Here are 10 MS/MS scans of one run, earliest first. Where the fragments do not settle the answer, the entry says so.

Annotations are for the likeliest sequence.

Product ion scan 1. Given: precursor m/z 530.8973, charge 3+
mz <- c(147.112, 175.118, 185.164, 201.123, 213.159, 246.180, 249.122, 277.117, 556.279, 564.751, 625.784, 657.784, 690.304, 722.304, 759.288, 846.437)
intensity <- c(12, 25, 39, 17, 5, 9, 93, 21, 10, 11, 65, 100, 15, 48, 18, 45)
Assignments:
y1 147.112
y2 246.180
y4 556.279
y9^2 564.751
y11^2 657.784
y12^2 722.304
b2 277.117
y11-CH4SO^2 625.784
y12-CH4SO^2 690.304
a2 249.122
Leading candidate: FEGEARDN[Deamidated]DYM[Oxidation]VK
Certainty: fairly high, 90%
Calculated monoisotopic mass: 1589.6668 Da
Observed mass: 1589.670 Da

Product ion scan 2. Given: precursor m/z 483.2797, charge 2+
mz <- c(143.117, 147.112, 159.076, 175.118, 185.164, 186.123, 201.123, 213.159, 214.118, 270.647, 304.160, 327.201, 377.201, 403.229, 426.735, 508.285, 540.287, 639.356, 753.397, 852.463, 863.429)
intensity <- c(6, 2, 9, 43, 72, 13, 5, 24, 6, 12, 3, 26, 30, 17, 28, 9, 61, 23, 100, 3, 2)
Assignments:
y1 175.118
y2 304.160
y3 403.229
y4 540.287
y4^2 270.647
y5 639.356
y6 753.397
y6^2 377.201
y7 852.463
y7^2 426.735
b2 213.159
b3 327.201
a2 185.164
VN-CO internal 186.123
VN internal 214.118
Leading candidate: LVNVHVQ[Deamidated]R
Certainty: high, 99%
Calculated monoisotopic mass: 964.5454 Da
Observed mass: 964.545 Da

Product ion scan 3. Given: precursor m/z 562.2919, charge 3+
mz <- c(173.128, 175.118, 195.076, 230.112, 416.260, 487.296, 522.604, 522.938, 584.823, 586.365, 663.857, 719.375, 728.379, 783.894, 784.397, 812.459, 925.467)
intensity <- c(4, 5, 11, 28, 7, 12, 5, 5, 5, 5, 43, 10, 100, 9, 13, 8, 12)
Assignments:
y1 175.118
y4 416.260
y5 487.296
y6 586.365
y8 812.459
y11^2 584.823
y13^2 663.857
y14^2 728.379
b2 230.112
y14-H2O^2 719.375
y15-NH3^2 783.894
y15-NH3^2 M+1 784.397
Leading candidate: TQEGTARQ[Deamidated]PEVAGALR
Certainty: fairly high, 95%
Calculated monoisotopic mass: 1683.8540 Da
Observed mass: 1683.854 Da

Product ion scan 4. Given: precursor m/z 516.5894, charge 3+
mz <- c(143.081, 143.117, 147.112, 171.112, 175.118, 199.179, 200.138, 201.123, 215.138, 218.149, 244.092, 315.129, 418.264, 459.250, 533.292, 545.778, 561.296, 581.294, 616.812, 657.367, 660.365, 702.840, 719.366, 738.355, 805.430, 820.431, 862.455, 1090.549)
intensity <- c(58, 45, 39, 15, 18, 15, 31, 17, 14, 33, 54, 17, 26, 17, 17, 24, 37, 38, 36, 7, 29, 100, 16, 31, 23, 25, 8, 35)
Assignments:
y1 147.112
y2 218.149
y4 418.264
y5 533.292
y6 719.366
y10 1090.549
y10^2 545.778
y11^2 581.294
y12^2 616.812
y14^2 702.840
y15^2 738.355
b2 143.081
b4 315.129
y2-H2O 200.138
y2-NH3 201.123
AGD internal 244.092
Leading candidate: AAGDAAGADKWDSLAK at M+1
Certainty: high, 99%
Calculated monoisotopic mass: 1545.7423 Da
Observed mass: 1546.746 Da (M+1 peak)

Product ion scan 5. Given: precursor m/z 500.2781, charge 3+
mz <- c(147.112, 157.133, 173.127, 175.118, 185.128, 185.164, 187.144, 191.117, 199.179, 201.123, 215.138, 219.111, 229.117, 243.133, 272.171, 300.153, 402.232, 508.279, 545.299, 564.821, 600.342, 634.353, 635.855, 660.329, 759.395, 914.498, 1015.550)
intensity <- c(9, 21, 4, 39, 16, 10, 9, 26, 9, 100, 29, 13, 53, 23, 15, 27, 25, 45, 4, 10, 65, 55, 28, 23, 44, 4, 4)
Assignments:
y1 175.118
y5 600.342
y8 914.498
y9 1015.550
y9^2 508.279
y10^2 564.821
y12^2 635.855
b2 229.117
b3 300.153
a2 201.123
LA-CO internal 157.133
LA internal 185.128
IT-CO internal 187.144
IT internal 215.138
Leading candidate: DLAAITGQ[Deamidated]KPQVTR
Certainty: fairly high, 85%
Next best: DLAAITGQKPQ[Deamidated]VTR, very low, 10%
The fragments leave the site open.
Calculated monoisotopic mass: 1497.8151 Da
Observed mass: 1497.812 Da

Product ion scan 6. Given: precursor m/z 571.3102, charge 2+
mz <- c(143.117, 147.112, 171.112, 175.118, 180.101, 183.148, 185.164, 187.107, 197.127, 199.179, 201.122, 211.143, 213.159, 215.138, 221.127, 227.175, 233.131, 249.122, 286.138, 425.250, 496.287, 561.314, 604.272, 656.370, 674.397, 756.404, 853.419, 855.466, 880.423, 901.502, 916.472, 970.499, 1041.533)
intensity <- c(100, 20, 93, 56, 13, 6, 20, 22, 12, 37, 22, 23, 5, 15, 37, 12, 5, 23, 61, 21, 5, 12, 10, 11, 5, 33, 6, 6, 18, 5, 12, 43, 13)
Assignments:
y4 425.250
y5 496.287
y7 756.404
y8 855.466
y9 970.499
y10 1041.533
b2 171.112
b3 286.138
b8 853.419
y2-H2O 213.159
a2 143.117
Leading candidate: VADVM[Oxidation]LAHGIV at M+1
Certainty: high, 99%
Calculated monoisotopic mass: 1139.6009 Da
Observed mass: 1140.606 Da (M+1 peak)

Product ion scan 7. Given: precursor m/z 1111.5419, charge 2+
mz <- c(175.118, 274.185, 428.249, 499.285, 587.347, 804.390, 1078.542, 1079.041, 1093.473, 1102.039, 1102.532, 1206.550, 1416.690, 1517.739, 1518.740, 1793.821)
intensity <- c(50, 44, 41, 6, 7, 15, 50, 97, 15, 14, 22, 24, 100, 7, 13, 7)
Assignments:
y1 175.118
y2 274.185
y5 587.347
y9 1093.473
y10 1206.550
y12 1416.690
y13 1517.739
b4 428.249
b5 499.285
b8 804.390
precursor-CH4SO^2 1078.542
precursor-CH4SO^2 M+1 1079.041
y13 M+1 1518.740
Leading candidate: KALDAGM[Oxidation]TPILC[Carbamidomethyl]C[Carbamidomethyl]GEALEVR at M+2
Certainty: fairly high, 90%
Calculated monoisotopic mass: 2219.0748 Da
Observed mass: 2221.069 Da (M+2 peak)

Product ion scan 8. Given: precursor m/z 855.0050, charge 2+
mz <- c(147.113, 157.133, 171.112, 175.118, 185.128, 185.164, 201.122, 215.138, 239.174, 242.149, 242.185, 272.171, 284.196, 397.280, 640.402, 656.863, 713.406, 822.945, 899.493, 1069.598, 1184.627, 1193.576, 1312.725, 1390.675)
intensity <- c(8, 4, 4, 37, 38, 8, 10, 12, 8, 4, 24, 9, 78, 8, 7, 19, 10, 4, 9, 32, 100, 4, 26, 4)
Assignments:
y1 175.118
y2 272.171
y8 899.493
y10 1069.598
y11 1184.627
y12 1312.725
y12^2 656.863
y13^2 713.406
b2 185.128
b3 284.196
b4 397.280
b6 640.402
a2 157.133
AV internal 171.112
LK internal 242.185
Leading candidate: IAVLKDGILQ[Deamidated]QVGTPR
Certainty: low, 40%
Next best: IAVLKDGILQQ[Deamidated]VGTPR, very low, 35%; IAVLKDGLLQ[Deamidated]QVGTPR, very low, 20%
Observed mass: 1707.995 Da

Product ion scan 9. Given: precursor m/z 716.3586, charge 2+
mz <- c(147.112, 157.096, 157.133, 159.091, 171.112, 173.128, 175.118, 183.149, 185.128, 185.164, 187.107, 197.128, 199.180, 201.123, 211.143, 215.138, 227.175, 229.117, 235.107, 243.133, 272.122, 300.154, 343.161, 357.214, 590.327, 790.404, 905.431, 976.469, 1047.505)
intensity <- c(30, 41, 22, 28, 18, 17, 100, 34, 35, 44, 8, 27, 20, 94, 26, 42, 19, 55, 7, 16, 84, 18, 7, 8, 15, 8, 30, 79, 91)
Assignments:
y1 147.112
y5 590.327
y7 790.404
y8 905.431
y9 976.469
y10 1047.505
b2 157.096
b3 272.122
DIA internal 300.154
Imm-W 159.091
Leading candidate: GVDIAAN[Deamidated]AESWGLK
Certainty: high, 99%
Calculated monoisotopic mass: 1430.7042 Da
Observed mass: 1430.703 Da

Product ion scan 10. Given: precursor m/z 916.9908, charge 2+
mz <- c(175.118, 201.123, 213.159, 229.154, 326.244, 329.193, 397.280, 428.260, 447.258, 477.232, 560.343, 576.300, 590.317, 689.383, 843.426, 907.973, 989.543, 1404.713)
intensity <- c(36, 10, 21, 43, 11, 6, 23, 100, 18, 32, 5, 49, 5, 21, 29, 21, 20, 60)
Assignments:
y1 175.118
y3 329.193
y4 428.260
y9 989.543
b8 843.426
b13 1404.713
precursor-NH3^2 907.973
LV internal 213.159
LVFS internal 447.258
Leading candidate: RTNTALADLVFSDVPGR at M+1
Certainty: fairly high, 90%
Calculated monoisotopic mass: 1830.9588 Da
Observed mass: 1831.967 Da (M+1 peak)

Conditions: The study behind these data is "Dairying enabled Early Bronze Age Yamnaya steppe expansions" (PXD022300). Recorded for this sample: organism: Homo sapiens; material: dental calculus (ancient). The proteins had been digested by trypsin. Tandem mass spectra were obtained on Q Exactive HF.